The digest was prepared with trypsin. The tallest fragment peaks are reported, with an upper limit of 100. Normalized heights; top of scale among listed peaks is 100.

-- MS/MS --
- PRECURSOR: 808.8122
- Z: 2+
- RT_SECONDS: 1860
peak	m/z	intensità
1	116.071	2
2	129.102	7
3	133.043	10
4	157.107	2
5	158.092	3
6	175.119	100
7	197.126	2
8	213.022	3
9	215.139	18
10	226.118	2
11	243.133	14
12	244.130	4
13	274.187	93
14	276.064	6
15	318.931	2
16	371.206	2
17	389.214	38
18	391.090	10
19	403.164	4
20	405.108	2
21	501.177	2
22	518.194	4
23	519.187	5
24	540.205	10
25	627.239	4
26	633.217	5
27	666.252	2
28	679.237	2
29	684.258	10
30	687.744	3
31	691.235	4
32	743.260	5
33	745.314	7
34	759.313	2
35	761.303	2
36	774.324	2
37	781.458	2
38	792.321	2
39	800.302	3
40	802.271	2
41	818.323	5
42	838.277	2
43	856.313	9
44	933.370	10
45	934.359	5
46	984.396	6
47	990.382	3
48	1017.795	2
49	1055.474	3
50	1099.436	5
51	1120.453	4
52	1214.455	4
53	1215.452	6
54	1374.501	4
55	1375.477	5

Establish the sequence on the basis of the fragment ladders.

The precursor at m/z 808.8122 with charge 2+ has a neutral mass of 1615.610 Da.

y-ion ladder, read starting at the C-terminus, from H2O plus a proton (19.018):
y1 175.119: +156.101 = R
y2 274.187: +99.068 = V
y3 389.214: +115.027 = D
y4 540.205: +150.991 = C(+47.98)
y5 627.239: +87.034 = S
y6 684.258: +57.019 = G
y8 856.313: +172.055 = a gap (could be D + G, in either order)
y9 984.396: +128.083 = K
y10 1099.436: +115.040 = D
y11 1214.455: +115.019 = D
y12 1374.501: +160.046 = C(+57.02)
Mass difference, last y ion to MH+: 242.12 = a gap (could be E + L/I, or N + Q, in either order)

With a proton (1.007) as the starting point, the b ladder from the N-terminus reads:
b2 243.133: +242.126 = a gap (could be E + L/I, or K + N, in either order)
b3 403.164: +160.031 = C(+57.02)
b4 518.194: +115.030 = D
b5 633.217: +115.023 = D
b6 761.303: +128.086 = K
b7 818.323: +57.020 = G
b9 990.382: +172.059 = a gap (could be D + G, in either order)

Between the cleavages of b 818.323 and y 684.258, by the precursor mass: 115.04 = D

Together the steps give {242.126}C(+57.02)DDKGDGSC(+47.98)DVR, with each open stretch written as its mass.

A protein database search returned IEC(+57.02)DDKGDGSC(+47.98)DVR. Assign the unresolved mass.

Gap 242.126 -> IE (242.127)
Total: 1615.609 Da calculated, 1615.610 Da from the precursor.

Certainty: 90%
Ion assignments: 133.04 immonium C(cam), 157.11 y1-H2O, 158.09 y1-NH3, 175.12 y1, 215.14 a2, 243.13 b2, 244.13 int. DK, 274.19 y2, 276.06 int. C(+57.02)D, 371.21 y3-H2O, 389.21 y3, 391.09 int. C(+57.02)DD, 403.16 b3, 405.11 int. EC(+57.02)D, 518.19 b4, 519.19 int. C(+57.02)DDK, 540.21 y4, 627.24 y5, 633.22 b5, 666.25 y6-H2O, 679.24 y12-NH3 2+, 684.26 y6, 687.74 y12 2+, 743.26 y13-H2O 2+, 761.30 b6, 800.30 precursor-NH3 2+, 818.32 b7, 856.31 y8, 933.37 b8, 984.40 y9, 990.38 b9, 1099.44 y10, 1214.46 y11, 1215.45 y11 isotope, 1374.50 y12